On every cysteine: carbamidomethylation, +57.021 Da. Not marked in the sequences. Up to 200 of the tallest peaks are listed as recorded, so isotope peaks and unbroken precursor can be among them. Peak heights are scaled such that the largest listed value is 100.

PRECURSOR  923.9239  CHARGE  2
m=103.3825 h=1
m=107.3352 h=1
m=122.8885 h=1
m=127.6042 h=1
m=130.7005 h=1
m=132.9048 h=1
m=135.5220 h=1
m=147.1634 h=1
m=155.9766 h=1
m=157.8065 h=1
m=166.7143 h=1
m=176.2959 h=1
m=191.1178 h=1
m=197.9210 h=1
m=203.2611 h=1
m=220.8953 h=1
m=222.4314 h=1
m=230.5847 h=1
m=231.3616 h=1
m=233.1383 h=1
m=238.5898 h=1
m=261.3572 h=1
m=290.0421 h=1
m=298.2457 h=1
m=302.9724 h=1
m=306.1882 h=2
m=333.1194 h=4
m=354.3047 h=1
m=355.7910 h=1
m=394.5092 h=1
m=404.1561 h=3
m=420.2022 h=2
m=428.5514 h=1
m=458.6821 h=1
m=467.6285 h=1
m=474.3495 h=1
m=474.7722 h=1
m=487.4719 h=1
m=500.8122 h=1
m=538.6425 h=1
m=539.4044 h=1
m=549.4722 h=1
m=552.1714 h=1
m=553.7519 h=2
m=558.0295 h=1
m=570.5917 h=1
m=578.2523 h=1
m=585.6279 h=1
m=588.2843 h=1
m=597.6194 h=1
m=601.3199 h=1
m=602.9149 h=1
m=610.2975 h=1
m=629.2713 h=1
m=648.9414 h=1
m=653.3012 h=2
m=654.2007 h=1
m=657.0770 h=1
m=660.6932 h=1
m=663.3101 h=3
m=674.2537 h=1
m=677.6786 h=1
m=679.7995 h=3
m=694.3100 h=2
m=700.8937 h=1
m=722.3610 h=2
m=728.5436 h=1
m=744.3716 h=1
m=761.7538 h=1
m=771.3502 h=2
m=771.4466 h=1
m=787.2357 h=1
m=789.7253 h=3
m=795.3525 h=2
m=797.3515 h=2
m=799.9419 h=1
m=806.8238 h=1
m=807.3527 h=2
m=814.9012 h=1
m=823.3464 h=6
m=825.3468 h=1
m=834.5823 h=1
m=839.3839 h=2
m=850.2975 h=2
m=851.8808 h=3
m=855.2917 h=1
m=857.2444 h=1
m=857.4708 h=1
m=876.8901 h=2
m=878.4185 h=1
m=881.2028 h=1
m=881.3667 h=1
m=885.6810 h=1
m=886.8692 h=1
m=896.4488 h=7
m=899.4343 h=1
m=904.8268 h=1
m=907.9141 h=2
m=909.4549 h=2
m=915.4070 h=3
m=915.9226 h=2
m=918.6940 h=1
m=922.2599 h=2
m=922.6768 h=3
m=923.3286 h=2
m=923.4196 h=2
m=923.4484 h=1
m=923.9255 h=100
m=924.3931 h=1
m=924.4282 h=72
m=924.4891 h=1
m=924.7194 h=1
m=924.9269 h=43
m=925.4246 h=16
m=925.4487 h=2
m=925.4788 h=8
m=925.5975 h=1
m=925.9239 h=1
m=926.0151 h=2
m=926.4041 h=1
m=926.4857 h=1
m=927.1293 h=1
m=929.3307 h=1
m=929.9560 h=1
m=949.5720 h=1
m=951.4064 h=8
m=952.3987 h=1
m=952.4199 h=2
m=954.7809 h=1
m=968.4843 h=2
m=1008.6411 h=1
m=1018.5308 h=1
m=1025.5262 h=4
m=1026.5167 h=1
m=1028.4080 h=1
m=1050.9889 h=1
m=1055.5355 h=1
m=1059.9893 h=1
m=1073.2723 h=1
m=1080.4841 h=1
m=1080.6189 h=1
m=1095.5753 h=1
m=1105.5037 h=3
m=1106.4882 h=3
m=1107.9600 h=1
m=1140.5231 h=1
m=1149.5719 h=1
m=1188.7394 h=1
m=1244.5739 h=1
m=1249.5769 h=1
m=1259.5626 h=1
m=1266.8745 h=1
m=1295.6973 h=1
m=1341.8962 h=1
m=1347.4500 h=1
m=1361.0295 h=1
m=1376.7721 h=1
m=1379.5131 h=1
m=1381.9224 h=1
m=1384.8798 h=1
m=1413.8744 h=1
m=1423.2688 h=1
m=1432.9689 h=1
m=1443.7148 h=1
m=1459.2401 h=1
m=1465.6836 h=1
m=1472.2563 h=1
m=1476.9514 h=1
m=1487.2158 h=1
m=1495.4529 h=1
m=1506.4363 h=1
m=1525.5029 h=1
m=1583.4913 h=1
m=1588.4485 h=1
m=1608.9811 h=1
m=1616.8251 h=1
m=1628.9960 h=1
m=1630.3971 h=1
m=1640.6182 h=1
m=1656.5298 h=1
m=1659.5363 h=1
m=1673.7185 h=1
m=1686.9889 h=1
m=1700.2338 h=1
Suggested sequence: no peptide assigned
Observed mass: 1845.833 Da

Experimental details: The sample was obtained from Homo sapiens. Sample conditions: material: esophagogastric junction tissue. Proteins were subjected to digestion with trypsin. The peptides were measured on autoflex.